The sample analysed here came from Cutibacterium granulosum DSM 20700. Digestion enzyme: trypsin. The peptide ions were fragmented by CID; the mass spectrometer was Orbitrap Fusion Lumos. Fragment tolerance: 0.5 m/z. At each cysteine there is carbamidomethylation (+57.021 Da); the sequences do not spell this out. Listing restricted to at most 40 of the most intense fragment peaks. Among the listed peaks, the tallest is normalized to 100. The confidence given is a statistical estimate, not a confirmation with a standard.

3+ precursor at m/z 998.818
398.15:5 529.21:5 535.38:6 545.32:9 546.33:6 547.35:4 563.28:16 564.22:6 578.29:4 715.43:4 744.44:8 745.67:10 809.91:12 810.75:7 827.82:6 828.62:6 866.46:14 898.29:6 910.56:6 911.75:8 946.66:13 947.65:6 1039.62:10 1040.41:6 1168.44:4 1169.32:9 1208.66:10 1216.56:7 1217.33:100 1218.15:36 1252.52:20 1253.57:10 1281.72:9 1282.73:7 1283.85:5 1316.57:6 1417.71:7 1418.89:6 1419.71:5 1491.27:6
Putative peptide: FSEQAPGNASIVTASHHTWNDAQWIAR
Posterior probability: 90%
Modified residues: none | Formula: C132H192N40O41 | Neutral mass: 2993.432 Da
Identified fragments: 1252.52 y23(2+), 563.28 b5, 545.32 y4, 744.44 y6, 564.22 b5+i, 1168.44 y21(2+)